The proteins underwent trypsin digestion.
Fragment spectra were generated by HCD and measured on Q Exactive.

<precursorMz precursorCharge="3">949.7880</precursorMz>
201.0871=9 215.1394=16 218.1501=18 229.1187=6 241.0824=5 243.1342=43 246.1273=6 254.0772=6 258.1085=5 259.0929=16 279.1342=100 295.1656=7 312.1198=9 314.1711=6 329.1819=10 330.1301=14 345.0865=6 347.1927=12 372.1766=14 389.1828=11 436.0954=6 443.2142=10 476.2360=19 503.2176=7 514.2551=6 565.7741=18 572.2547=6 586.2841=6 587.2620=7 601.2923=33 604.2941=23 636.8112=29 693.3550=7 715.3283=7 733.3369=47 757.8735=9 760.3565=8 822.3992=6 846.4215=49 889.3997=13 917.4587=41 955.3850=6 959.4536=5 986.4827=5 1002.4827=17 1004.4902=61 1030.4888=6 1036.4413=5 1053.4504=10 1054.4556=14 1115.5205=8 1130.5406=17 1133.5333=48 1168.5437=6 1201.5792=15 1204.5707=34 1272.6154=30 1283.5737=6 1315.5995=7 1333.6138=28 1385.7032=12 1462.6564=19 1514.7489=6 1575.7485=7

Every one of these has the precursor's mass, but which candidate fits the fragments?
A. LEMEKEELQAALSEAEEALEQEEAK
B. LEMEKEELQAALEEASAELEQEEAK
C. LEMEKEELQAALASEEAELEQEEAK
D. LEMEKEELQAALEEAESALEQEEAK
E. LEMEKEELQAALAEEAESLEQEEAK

LEMEKEELQAALEEAESALEQEEAK, candidate D.

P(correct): 0.99
Fragment annotation:
m/z 201.0871: internal-EA
m/z 215.1394: a2
m/z 218.1501: y2
m/z 241.0824: internal-EE-H2O
m/z 243.1342: b2
m/z 258.1085: internal-EQ
m/z 259.0929: internal-EE
m/z 312.1198: internal-EEA-H2O
m/z 314.1711: internal-ALE
m/z 329.1819: y3-H2O
m/z 330.1301: internal-EEA
m/z 347.1927: y3
m/z 372.1766: internal-EEL
m/z 389.1828: internal-MEK
m/z 443.2142: internal-ALEE
m/z 476.2360: y4
m/z 503.2176: b4
m/z 565.7741: b9++
m/z 586.2841: y5-H2O
m/z 587.2620: y5-NH3
m/z 601.2923: b10++
m/z 604.2941: y5
m/z 636.8112: b11++
m/z 693.3550: b12++
m/z 715.3283: y6-H2O
m/z 733.3369: y6
m/z 757.8735: b13++
m/z 760.3565: b6
m/z 822.3992: b14++
m/z 846.4215: y7
m/z 889.3997: b7
m/z 917.4587: y8
m/z 986.4827: y9-H2O
m/z 1002.4827: b8
m/z 1004.4902: y9
m/z 1115.5205: y10-H2O
m/z 1130.5406: b9
m/z 1133.5333: y10
m/z 1201.5792: b10
m/z 1204.5707: y11
m/z 1272.6154: b11
m/z 1315.5995: b23++
m/z 1333.6138: y12
m/z 1385.7032: b12
m/z 1462.6564: y13
m/z 1514.7489: b13
m/z 1575.7485: y14